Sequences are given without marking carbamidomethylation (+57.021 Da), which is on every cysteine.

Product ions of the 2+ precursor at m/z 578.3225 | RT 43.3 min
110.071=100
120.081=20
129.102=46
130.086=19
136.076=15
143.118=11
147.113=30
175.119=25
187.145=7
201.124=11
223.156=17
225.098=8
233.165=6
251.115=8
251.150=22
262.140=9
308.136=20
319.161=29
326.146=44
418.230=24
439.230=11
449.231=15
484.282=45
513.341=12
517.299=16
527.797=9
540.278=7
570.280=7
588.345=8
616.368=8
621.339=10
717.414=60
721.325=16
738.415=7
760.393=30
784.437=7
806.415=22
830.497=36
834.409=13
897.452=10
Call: TSHITVVVGDK, 99%
Mods: none
Chemical formula: C50H86N14O17
Theoretical neutral mass: 1154.6295 Da
Intensity explained: 71%
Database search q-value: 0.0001
Protein: Large ribosomal subunit protein uL22 (rplV, A0A857DGI9)
Position in protein: 100-110
Residues the ladder does not order: none
What each peak is:
110.071  H immonium
129.102  y_1-H2O
130.086  y_1-NH3
147.113  y_1
201.124  internal TV
223.156  internal HI-CO
225.098  internal SH
251.150  internal HI
262.140  y_2
308.136  b_3-H2O
319.161  y_3
326.146  b_3
418.230  y_4
439.230  b_4
484.282  y_9^2+
517.299  y_5
527.797  y_10^2+
540.278  b_5
616.368  y_6
621.339  b_6-H2O
717.414  y_7
738.415  b_7
830.497  y_8
Another precursor seems to contribute: RGYSAEGIHGDLTQAR [z=3] - y_1 175.119, y_5 588.345, b_7 721.325, y_7 760.393, b_8 834.409, y_8 897.452

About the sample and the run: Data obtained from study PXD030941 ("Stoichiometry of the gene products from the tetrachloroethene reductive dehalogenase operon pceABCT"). The sample comes from Dehalobacter restrictus. The proteins were cleaved with trypsin. Note that the data were acquired on Orbitrap Exploris 480 with HCD fragmentation.